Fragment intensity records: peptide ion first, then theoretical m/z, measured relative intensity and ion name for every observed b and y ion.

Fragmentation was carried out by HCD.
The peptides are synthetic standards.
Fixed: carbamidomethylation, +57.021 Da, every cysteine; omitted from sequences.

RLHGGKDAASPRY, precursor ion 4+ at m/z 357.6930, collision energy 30
  779.368:0.06 (y7)
  764.416:0.02 (b7)
  664.341:0.07 (y6)
  649.389:0.02 (b6)
  593.304:0.19 (y5)
  522.267:0.65 (y4)
  521.294:0.09 (b5)
  511.257:0.04 (y10++)
  464.273:0.03 (b4)
  454.235:0.05 (y8++)
  453.749:0.04 (b9++)
  435.235:1.00 (y3)
  418.230:0.24 (b8++)
  416.230:0.02 (b12+++)
  407.251:0.12 (b3)
  382.712:0.26 (b7++)
  338.182:0.10 (y2)
  331.846:0.03 (b10+++)
  325.198:0.10 (b6++)
  302.835:0.04 (b9+++)
  279.156:0.09 (b8+++)
  270.192:0.29 (b2)
  261.637:0.03 (y4++)
  261.151:0.04 (b5++)
  255.477:0.08 (b7+++)
  232.640:0.04 (b4++)
  218.121:0.18 (y3++)
  204.129:0.31 (b3++)
  182.081:0.02 (y1)

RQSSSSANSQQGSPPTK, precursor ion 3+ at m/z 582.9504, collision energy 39
  905.407:0.10 (b9)
  818.375:0.29 (b8)
  714.378:0.16 (y7)
  704.332:0.37 (b7)
  633.295:0.32 (b6)
  586.320:0.30 (y6)
  546.263:0.06 (b5)
  529.298:0.06 (y5)
  459.231:0.06 (b4)
  453.207:0.06 (b9++)
  442.266:1.00 (y4)
  372.199:0.06 (b3)
  345.213:0.20 (y3)
  248.160:0.09 (y2)
  147.113:0.09 (y1)

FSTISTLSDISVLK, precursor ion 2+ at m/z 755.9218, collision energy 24
  1363.768:0.03 (y13)
  1276.736:0.09 (y12)
  1175.688:0.17 (y11)
  1065.546:0.01 (b10)
  1062.604:1.00 (y10)
  975.572:0.34 (y9)
  952.462:0.01 (b9)
  874.524:0.26 (y8)
  761.440:0.47 (y7)
  750.403:0.02 (b7)
  674.408:0.12 (y6)
  638.872:0.05 (y12++)
  637.319:0.02 (b6)
  588.348:0.02 (y11++)
  559.381:0.07 (y5)
  536.271:0.06 (b5)
  531.806:0.01 (y10++)
  449.239:0.14 (b4)
  446.297:0.13 (y4)
  359.265:0.04 (y3)
  336.155:0.22 (b3)
  260.197:0.10 (y2)
  235.108:0.11 (b2)
  147.113:0.07 (y1)

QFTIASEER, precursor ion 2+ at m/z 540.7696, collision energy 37
  952.473:0.08 (y8)
  805.405:0.69 (y7)
  704.357:0.34 (y6)
  591.273:1.00 (y5)
  520.236:0.36 (y4)
  433.204:0.05 (y3)
  377.182:0.05 (b3)
  304.162:0.16 (y2)
  276.134:0.07 (b2)
  175.119:0.33 (y1)

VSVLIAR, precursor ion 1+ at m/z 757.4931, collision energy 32
  512.344:0.19 (b5)
  472.324:0.09 (y4)
  399.260:0.98 (b4)
  359.240:0.12 (y3)
  286.176:0.56 (b3)
  246.156:0.22 (y2)
  175.119:1.00 (y1)

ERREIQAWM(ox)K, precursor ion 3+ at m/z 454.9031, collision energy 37
  1069.554:0.02 (b8)
  883.474:0.10 (b7)
  812.437:0.03 (b6)
  684.379:0.04 (b5)
  608.798:0.04 (b9++)
  571.295:0.04 (b4)
  551.265:0.02 (y4)
  535.281:0.74 (b8++)
  442.241:1.00 (b7++)
  406.722:0.80 (b6++)
  342.693:0.12 (b5++)
  294.148:0.09 (y2)
  286.151:0.20 (b2)
  276.136:0.02 (y4++)
  221.630:0.07 (b3++)
  147.113:0.30 (y1)

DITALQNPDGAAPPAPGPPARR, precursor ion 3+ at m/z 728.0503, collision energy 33
  1214.675:0.03 (y13)
  1015.580:0.07 (y10)
  977.516:0.55 (y20++)
  926.992:0.35 (y19++)
  891.474:0.45 (y18++)
  834.932:0.44 (y17++)
  770.903:0.47 (y16++)
  750.437:0.04 (y7)
  713.881:0.91 (y15++)
  665.355:0.07 (y14++)
  642.346:0.03 (b6)
  607.841:1.00 (y13++)
  579.331:0.02 (y12++)
  543.812:0.09 (y11++)
  514.287:0.06 (b5)
  508.293:0.36 (y10++)
  459.767:0.04 (y9++)
  411.241:0.02 (y8++)
  401.203:0.16 (b4)
  375.722:0.11 (y7++)
  330.166:0.18 (b3)
  229.118:0.25 (b2)
  175.119:0.16 (y1)

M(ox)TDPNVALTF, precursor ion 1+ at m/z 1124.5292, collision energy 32
  959.450:0.04 (b9)
  858.403:0.18 (b8)
  761.419:0.12 (y7)
  745.319:0.65 (b7)
  674.281:1.00 (b6)
  575.213:0.44 (b5)
  550.324:0.03 (y5)
  461.170:0.07 (b4)
  364.117:0.97 (b3)
  267.134:0.08 (y2)
  249.090:0.83 (b2)
  166.086:0.02 (y1)

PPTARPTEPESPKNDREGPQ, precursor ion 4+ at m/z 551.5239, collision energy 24
  815.364:0.09 (y7)
  702.679:1.00 (y19+++)
  701.321:0.02 (y6)
  694.862:0.04 (b13++)
  677.323:0.07 (y12++)
  670.328:0.13 (y18+++)
  653.989:0.07 (b18+++)
  634.982:0.02 (b17+++)
  586.294:0.04 (y5)
  582.288:0.20 (b11++)
  564.276:0.11 (y10++)
  539.934:0.04 (b15+++)
  538.772:0.11 (b10++)
  520.760:0.04 (y9++)
  463.577:0.04 (b13+++)
  425.725:0.04 (b8++)
  147.076:0.02 (y1)

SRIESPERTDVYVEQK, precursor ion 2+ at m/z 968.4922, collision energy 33
  1171.570:0.40 (b10)
  895.439:0.40 (b15++)
  831.410:1.00 (b14++)
  799.394:0.40 (b7)
  766.889:0.20 (b13++)
  765.414:0.80 (y6)
  586.289:0.80 (b10++)
  486.267:0.60 (b4)
  404.214:0.20 (y3)
  244.140:0.20 (b2)

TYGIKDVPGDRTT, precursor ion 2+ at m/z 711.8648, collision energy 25
  1158.611:0.10 (y11)
  1101.590:0.02 (y10)
  1046.515:0.06 (b10)
  988.506:0.33 (y9)
  860.411:0.42 (y8)
  777.414:0.41 (b7)
  745.384:0.39 (y7)
  678.346:0.29 (b6)
  661.341:0.26 (y12++)
  652.336:0.12 (b12++)
  646.315:1.00 (y6)
  601.812:0.12 (b11++)
  579.809:0.62 (y11++)
  563.319:0.05 (b5)
  551.299:0.08 (y10++)
  549.263:0.04 (y5)
  494.757:0.26 (y9++)
  435.224:0.23 (b4)
  377.214:0.19 (y3)
  322.140:0.58 (b3)
  265.118:0.17 (b2)